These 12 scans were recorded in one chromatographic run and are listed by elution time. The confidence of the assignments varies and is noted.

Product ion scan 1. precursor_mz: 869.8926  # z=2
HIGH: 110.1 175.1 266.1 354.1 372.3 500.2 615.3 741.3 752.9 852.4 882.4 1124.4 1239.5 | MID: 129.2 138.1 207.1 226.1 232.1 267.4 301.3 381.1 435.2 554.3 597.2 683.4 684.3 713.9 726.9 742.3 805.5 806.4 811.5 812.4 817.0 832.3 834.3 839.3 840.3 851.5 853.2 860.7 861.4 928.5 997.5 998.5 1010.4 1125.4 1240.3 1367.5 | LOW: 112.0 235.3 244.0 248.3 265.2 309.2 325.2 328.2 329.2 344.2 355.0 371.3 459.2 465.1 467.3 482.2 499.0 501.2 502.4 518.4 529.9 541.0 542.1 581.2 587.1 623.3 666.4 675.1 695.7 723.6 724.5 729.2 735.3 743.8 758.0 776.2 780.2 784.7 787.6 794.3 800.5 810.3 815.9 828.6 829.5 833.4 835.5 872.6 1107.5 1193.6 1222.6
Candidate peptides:
1. AYHKN[Deamidated]NQAQESYER: 98%
Marked peaks: imm. H at 110.1; y1 at 175.1; a2 at 207.1; a3 at 344.2; b3-H2O at 354.1; b3-H2O+i at 355.0; b3 at 372.3; y3 at 467.3; b4-H2O at 482.2; b4 at 500.2; b4+i at 501.2; y4 at 554.3; b5-H2O at 597.2; b5 at 615.3; y5-NH3 at 666.4; y5 at 683.4; y11²⁺ at 684.3; b6 at 729.2; y12²⁺ at 752.9; y6-NH3 at 794.3; y6 at 811.5; y6+i at 812.4; y13²⁺ at 834.3; b7-H2O at 839.3; p-H2O²⁺ at 860.7; y7 at 882.4; b8 at 928.5; y8 at 1010.4; y9-NH3 at 1107.5; y9 at 1124.4; y9+i at 1125.4; y10-NH3 at 1222.6; y10 at 1239.5; y10+i at 1240.3; y11 at 1367.5

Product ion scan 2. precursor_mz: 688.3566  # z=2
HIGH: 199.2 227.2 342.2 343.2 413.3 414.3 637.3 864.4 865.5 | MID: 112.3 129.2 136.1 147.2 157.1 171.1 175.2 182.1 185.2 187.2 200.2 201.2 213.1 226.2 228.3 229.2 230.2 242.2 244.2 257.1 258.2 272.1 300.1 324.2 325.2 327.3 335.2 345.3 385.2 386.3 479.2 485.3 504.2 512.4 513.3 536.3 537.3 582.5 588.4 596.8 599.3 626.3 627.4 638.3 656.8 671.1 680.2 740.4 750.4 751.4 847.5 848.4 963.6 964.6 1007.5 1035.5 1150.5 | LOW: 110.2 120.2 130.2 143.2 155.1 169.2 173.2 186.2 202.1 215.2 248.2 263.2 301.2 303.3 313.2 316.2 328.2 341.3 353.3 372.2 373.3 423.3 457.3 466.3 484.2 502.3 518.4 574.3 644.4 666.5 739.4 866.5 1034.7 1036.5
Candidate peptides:
1. [Delta:H(2)C(2)]-LSDAVNLTGGSSTK: 85%
Marked peaks: y1-H2O at 129.2; y1 at 147.2; a2 at 199.2; b2 at 227.2; y2 at 248.2; b3-H2O at 324.2; y3 at 335.2; b3 at 342.2; a4 at 385.2; b4 at 413.3; y5 at 479.2; a5 at 484.2; b5 at 512.4; y6 at 536.3; b6 at 626.3; y7 at 637.3; b7 at 739.4; y8 at 750.4; y9-NH3 at 847.5; y9 at 864.4; y10 at 963.6; y11 at 1034.7

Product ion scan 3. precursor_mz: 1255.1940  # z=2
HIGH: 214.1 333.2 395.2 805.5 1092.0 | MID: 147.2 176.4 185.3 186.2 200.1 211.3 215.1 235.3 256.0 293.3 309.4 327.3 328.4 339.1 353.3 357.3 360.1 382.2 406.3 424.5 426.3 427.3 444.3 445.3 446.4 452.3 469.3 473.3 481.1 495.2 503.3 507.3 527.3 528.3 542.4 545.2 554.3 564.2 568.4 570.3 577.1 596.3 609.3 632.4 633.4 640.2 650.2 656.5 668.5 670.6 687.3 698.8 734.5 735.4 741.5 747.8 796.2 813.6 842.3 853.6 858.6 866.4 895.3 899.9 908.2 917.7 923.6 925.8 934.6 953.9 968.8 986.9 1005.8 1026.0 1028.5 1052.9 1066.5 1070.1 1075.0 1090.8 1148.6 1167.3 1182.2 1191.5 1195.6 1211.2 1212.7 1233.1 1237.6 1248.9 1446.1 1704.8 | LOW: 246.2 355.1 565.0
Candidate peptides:
1. VNLPASTSTPQPRPEKPVYLSVK picked at isotope +1: 65%
2. VNLPASTSTPQ[Deamidated]PRPEKPVYLSVK: 30%
Either deamidation, or the instrument picked a heavier isotope.
Marked peaks for the leading candidate: y1 at 147.2; a2 at 186.2; b2 at 214.1; y2 at 246.2; b3 at 327.3; y3 at 333.2; b4-H2O at 406.3; y4 at 446.4; b5 at 495.2; a6 at 554.3; y5 at 609.3; y7 at 805.5; y20²⁺ at 1092.0

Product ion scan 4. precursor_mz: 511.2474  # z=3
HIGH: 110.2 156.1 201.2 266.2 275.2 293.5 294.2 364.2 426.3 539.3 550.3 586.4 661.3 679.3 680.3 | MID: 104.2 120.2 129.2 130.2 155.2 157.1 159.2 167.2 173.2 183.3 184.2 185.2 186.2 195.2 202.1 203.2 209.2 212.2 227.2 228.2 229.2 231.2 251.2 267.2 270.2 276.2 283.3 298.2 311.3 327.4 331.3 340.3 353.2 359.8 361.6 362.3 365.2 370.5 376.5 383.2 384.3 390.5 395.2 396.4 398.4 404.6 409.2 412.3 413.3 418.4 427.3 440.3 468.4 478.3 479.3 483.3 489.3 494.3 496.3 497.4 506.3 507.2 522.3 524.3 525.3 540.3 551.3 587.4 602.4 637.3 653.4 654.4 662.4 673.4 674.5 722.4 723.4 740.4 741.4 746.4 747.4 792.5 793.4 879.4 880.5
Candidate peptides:
1. [Delta:H(2)C(2)]-QGVDLNSIEWAHH: 90%
Marked peaks: imm. H at 110.2; b1 at 155.2; y1 at 156.1; imm. W at 159.2; b2 at 212.2; y2-H2O at 275.2; b3 at 311.3; b6²⁺ at 327.4; y3 at 364.2; b4-NH3 at 409.2; b4 at 426.3; y7²⁺ at 440.3; y8²⁺ at 497.4; b5-NH3 at 522.3; b5 at 539.3; y4 at 550.3; y4+i at 551.3; b6 at 653.4; b6+i at 654.4; y5 at 679.3; y5+i at 680.3; b7 at 740.4; b7+i at 741.4; y6 at 792.5; y6+i at 793.4; y7 at 879.4

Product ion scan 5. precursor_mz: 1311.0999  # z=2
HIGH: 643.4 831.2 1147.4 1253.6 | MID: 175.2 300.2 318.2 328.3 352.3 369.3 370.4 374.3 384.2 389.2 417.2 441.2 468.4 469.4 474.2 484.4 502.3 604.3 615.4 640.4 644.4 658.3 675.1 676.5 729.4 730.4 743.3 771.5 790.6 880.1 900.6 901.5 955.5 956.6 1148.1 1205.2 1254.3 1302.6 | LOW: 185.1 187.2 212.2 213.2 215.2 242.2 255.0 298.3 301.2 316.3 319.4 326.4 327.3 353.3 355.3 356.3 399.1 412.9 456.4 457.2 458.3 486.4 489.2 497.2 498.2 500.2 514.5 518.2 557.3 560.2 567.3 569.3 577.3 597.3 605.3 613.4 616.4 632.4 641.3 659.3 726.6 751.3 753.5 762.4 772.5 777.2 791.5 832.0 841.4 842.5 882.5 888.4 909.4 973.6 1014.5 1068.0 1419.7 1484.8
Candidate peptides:
1. DPDIYAIGDC[Carbamidomethyl]ASC[Carbamidomethyl]ARPEGGFVPPR picked at isotope +1: 99%
Marked peaks: y1 at 175.2; a2 at 185.1; b2 at 213.2; a3 at 300.2; b3 at 328.3; y3-NH3 at 352.3; y3-NH3+i at 353.3; y3 at 369.3; y3+i at 370.4; b4 at 441.2; y4 at 468.4; y5-H2O at 597.3; b5 at 604.3; y5 at 615.4; b6-NH3 at 658.3; b6-NH3+i at 659.3; y7 at 729.4; y15²⁺ at 831.2; y8-NH3 at 841.4; y8-NH3+i at 842.5; y16²⁺ at 888.4; y9 at 955.5; y18²⁺ at 973.6; y21²⁺ at 1147.4

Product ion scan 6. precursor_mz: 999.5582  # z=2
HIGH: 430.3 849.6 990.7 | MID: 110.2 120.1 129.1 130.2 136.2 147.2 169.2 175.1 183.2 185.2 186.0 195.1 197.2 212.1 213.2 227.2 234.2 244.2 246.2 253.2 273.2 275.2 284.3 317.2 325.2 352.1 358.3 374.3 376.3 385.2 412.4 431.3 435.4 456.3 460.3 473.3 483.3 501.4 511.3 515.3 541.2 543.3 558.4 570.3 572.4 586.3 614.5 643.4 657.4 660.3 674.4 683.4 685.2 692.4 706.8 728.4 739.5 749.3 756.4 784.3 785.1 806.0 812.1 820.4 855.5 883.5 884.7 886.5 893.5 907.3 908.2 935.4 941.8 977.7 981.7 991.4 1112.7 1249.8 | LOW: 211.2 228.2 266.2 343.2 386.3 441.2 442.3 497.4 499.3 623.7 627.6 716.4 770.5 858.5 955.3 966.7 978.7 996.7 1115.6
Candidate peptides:
1. [Delta:H(2)C(2)]-VSYPIYHIDNIVKPVSK: 90%
Marked peaks: imm. H at 110.2; y1-H2O at 129.1; imm. Y at 136.2; y1 at 147.2; a2 at 185.2; b2-H2O at 195.1; b2 at 213.2; y2 at 234.2; b3-H2O at 358.3; b3 at 376.3; y4 at 430.3; y4+i at 431.3; b4 at 473.3; y5 or a5 at 558.4; b5 at 586.3; y6 at 657.4; b6 at 749.3; y7 at 770.5; y14²⁺ at 812.1; a7 at 858.5; y8 at 884.7; b7 at 886.5; p-H2O²⁺ at 990.7; y10 at 1112.7; y11 at 1249.8

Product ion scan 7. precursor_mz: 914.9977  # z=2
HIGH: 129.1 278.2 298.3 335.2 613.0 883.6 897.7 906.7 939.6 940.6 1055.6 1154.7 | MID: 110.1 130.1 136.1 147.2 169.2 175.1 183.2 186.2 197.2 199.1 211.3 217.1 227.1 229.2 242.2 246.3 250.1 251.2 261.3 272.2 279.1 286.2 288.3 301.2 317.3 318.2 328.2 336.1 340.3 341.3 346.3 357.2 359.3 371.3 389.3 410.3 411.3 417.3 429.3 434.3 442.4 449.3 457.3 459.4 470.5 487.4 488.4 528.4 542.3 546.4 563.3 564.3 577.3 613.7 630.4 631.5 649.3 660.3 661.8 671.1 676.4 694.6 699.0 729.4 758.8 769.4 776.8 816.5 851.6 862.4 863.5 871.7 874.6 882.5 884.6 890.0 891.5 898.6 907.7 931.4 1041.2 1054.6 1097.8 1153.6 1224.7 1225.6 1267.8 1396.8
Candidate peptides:
1. NYGVEIVDGPLK[Carbamidomethyl]GLAAR: 70%
Marked peaks: imm. Y at 136.1; y1 at 175.1; y2 at 246.3; a2 at 250.1; b2 at 278.2; y3 at 317.3; b3 at 335.2; b4-NH3 at 417.3; b4 at 434.3; y5 at 487.4; b5-NH3 at 546.4; b5 at 563.3; b6 at 676.4; y15²⁺ at 776.8; y8 at 882.5; y9 at 939.6; y10 at 1054.6; y11 at 1153.6

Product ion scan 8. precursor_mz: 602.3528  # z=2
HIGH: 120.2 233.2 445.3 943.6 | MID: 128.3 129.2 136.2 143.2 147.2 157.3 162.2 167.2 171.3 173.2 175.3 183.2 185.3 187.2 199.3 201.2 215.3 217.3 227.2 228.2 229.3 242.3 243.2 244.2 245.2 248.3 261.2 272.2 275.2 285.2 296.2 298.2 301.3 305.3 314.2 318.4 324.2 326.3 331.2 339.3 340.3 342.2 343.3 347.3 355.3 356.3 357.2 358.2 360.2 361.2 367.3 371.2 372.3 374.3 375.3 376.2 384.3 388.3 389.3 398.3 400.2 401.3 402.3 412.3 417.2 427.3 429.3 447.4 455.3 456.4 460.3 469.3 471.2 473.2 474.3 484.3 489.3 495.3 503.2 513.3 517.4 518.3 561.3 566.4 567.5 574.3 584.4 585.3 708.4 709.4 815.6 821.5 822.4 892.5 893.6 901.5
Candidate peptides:
1. [Delta:H(2)C(2)]-AYGAELILVTK: 80%
Marked peaks: imm. Y at 136.2; y1 at 147.2; a2 at 233.2; b2-H2O at 243.2; y2 at 248.3; b2 at 261.2; b3 at 318.4; y3 at 347.3; a4 at 361.2; b4-H2O at 371.2; b4 at 389.3; y4 at 460.3; b5 at 518.3; y7 at 815.6; y9 at 943.6

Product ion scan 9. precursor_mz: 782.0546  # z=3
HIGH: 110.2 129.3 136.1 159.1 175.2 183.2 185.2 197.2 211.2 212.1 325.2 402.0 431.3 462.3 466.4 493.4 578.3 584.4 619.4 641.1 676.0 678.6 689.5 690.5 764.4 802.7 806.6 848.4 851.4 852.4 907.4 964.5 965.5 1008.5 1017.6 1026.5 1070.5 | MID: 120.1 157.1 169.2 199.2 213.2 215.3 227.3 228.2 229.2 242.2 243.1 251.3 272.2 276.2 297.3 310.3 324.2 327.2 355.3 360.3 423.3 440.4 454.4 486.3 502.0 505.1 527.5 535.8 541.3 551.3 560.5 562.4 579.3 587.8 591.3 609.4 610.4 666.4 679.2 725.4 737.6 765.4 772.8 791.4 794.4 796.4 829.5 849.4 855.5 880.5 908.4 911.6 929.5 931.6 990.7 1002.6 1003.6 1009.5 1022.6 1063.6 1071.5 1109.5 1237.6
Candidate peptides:
1. HLLEPVLEAMTTC[Carbamidomethyl]GSLEWTR picked at isotope +1: 99%
Marked peaks: imm. H at 110.2; y1-H2O at 157.1; imm. W at 159.1; y1 at 175.2; b2 at 251.3; y2 at 276.2; b7²⁺ at 402.0; y3 at 462.3; b8²⁺ at 466.4; b4 at 493.4; b9²⁺ at 502.0; a5 at 562.4; y4 at 591.3; b6 at 689.5; b6+i at 690.5; y6 at 791.4; b7 at 802.7; y7 at 848.4; y7+i at 849.4; b8 at 931.6; y17²⁺ at 990.7; b9 at 1002.6; b9+i at 1003.6; y8 at 1008.5; y8+i at 1009.5; y9 at 1109.5

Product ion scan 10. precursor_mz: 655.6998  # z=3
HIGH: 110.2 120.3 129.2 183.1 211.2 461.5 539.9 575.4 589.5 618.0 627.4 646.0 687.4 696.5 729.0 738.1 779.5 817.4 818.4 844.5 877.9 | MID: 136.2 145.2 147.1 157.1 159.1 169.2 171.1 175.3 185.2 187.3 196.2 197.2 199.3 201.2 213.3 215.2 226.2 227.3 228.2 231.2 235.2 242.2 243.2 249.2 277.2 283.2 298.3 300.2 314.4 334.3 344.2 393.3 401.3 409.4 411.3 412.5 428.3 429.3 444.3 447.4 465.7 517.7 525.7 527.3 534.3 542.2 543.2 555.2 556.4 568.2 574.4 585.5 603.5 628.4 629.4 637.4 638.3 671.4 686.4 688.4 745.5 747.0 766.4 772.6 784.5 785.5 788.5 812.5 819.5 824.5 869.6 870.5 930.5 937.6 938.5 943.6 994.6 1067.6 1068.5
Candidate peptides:
1. LPPLSLYIHIPWC[Carbamidomethyl]VQK picked at isotope +1: 99%
Marked peaks: imm. H at 110.2; y1-H2O at 129.2; imm. Y at 136.2; y1 at 147.1; imm. W at 159.1; a2 at 183.1; b2 at 211.2; y4 or y8²⁺ at 534.3; b10²⁺ at 574.4; y15³⁺ at 618.0; y11²⁺ at 729.0; b7-H2O at 766.4; y12²⁺ at 772.6; b7 at 784.5; b7+i at 785.5; y6 at 817.4; y6+i at 818.4; y14²⁺ at 877.9; y7 at 930.5; y8 at 1067.6

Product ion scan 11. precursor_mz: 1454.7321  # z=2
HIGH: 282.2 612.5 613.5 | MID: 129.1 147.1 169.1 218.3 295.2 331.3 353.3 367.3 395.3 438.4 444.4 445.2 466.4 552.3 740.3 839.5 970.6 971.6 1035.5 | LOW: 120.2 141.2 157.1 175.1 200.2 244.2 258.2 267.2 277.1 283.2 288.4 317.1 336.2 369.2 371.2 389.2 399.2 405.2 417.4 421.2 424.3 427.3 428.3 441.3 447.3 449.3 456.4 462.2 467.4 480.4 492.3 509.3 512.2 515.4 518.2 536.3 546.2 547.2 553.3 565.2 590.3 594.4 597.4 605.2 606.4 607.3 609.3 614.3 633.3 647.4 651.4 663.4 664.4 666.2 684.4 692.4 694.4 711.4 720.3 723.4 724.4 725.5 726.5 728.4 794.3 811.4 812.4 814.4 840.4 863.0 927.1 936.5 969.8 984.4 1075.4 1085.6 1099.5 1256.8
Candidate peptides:
1. FFEQMGVPTHLSDYGLDGSTIPALLAK picked at isotope +1: 98%
Marked peaks: y1-H2O at 129.1; y1 at 147.1; y2-H2O at 200.2; y2 at 218.3; a2 at 267.2; b2-H2O at 277.1; b2 at 295.2; y3 at 331.3; b3 at 424.3; y4 at 444.4; y5 at 515.4; b4 at 552.3; b4+i at 553.3; y6-H2O at 594.4; y6 at 612.5; y6+i at 613.5; b6-NH3 at 723.4; y7 at 725.5; b6 at 740.3; a7 at 811.4; b7 at 839.5; b7+i at 840.4; b8 at 936.5; y10 at 970.6; y10+i at 971.6; y20²⁺ at 1035.5

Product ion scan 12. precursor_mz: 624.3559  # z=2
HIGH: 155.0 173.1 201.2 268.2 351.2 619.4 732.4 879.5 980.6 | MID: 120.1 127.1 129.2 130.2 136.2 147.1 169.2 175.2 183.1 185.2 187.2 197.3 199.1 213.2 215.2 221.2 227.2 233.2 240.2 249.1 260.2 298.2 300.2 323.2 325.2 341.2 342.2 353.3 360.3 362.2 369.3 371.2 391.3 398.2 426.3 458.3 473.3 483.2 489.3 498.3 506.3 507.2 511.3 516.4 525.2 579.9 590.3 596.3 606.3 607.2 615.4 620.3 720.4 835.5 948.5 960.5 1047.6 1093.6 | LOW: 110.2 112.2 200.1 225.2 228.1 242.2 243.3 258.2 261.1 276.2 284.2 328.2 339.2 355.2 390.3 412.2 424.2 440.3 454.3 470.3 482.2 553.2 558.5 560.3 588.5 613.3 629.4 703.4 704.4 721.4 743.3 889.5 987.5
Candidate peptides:
1. [Delta:H(2)C(2)]-AGLTFLIDMIK: 90%
Marked peaks: imm. F at 120.1; a2 at 127.1; y1-H2O at 129.2; y1 at 147.1; b2 at 155.0; a3 at 240.2; y2-H2O at 242.2; y2 at 260.2; b3 at 268.2; a4 at 341.2; b4-H2O at 351.2; b4 at 369.3; y3 at 391.3; y7²⁺ at 440.3; y4-NH3 at 489.3; b5-H2O at 498.3; y4 at 506.3; y4+i at 507.2; b5 at 516.4; p-H2O²⁺ at 615.4; y5 at 619.4; y5+i at 620.3; b6 at 629.4; y6 at 732.4; y7 at 879.5; y8 at 980.6; y9 at 1093.6

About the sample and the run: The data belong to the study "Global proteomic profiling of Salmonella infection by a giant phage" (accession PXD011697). Organism of origin: Salmonella phage SPN3US. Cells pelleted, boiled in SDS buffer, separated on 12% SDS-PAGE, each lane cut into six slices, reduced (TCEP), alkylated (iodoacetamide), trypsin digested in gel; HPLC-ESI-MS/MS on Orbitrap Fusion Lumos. Sample conditions: material: cells; medium: M9CA medium with glucose. Proteins were digested with trypsin. These spectra were measured on Orbitrap Fusion Lumos. Fragment m/z values are accurate only to about 0.5.